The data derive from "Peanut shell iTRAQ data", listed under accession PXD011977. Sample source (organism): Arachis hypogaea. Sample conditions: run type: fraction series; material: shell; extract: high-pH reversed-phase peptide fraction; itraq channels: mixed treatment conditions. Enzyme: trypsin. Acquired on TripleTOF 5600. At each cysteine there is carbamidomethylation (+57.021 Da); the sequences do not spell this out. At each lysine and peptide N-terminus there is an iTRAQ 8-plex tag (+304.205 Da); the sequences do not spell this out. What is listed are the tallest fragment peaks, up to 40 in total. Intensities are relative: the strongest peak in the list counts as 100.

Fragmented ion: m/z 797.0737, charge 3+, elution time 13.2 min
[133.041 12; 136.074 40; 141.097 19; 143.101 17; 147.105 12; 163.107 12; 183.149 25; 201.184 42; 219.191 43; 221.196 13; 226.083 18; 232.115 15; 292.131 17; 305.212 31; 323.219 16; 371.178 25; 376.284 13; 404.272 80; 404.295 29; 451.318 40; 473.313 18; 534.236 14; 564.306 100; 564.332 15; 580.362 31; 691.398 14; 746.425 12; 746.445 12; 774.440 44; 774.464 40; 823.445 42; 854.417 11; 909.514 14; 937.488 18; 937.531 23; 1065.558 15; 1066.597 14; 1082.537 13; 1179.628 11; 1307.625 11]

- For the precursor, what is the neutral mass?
  2388.199 Da, from (m/z − 1.00728) × 3.

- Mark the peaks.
  451.318 = y1; 580.362 = y2; 823.445 = y4; 1082.537 = y6; 564.306 = b2; 774.440 = b4; 1065.558 = b6; 1179.628 = b7; 691.398 = y3-H2O; 1307.625 = y8-NH3; 376.284 = a1; 746.445 = a4; 534.236 = internal CPIY; 133.041 = imm(C(cam)); 136.074 = imm(Y); 305.212 = cleaved tag

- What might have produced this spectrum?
  * VCPIYQNQCVNEEK, 99%